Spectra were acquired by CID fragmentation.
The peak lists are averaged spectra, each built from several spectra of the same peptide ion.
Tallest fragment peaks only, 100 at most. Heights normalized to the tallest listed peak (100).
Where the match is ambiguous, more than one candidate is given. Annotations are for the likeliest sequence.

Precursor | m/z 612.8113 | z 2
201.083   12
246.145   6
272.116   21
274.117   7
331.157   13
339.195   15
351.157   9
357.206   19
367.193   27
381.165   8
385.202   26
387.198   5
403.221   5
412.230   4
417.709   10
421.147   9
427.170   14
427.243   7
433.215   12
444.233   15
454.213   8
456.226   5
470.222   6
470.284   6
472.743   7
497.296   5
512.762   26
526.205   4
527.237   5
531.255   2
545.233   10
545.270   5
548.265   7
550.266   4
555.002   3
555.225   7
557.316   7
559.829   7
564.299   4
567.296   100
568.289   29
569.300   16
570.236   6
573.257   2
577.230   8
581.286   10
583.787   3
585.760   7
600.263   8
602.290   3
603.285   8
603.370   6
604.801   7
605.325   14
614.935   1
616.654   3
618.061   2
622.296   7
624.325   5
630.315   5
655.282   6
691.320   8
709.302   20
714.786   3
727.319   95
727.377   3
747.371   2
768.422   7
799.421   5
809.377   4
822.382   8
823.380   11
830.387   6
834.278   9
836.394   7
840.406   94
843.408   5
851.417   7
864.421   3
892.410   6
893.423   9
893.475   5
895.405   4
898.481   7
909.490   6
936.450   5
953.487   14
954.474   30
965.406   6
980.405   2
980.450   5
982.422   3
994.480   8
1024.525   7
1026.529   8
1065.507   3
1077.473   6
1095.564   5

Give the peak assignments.
567.296 = y5+; 727.319 = y6+ +C[Carbamidomethyl]; 840.406 = y7+ +L; 953.487 = y8+ +I; 1024.525 = y9+ +A; 512.762 = y9++; 1095.564 = y10+ +A; 201.083 = b2+ +EA; 272.116 = b3+ +A; 385.202 = b4+ +I; 550.266 = y5-NH3+; 709.302 = y6-H2O+; 822.382 = y7-H2O+; 823.380 = y7-NH3+; 936.450 = y8-NH3+; 367.193 = b4-H2O+; 357.206 = a4+; 274.117 = int LC[Carbamidomethyl]; 387.198 = int ILC[Carbamidomethyl]

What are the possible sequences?
EAAILC[Carbamidomethyl]PSHAR
Confidence: very high

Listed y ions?
y5, y6, y7, y8, y9 and y10.

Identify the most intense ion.
The ion at m/z 567.296 is y5+, corresponding to the last 5 residues (PSHAR), charge 1+.

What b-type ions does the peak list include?
b2, b3 and b4.

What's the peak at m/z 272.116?
Ion: b3+. m/z: 272.116. Corresponds to the first 3 residues (EAA), charge 1+.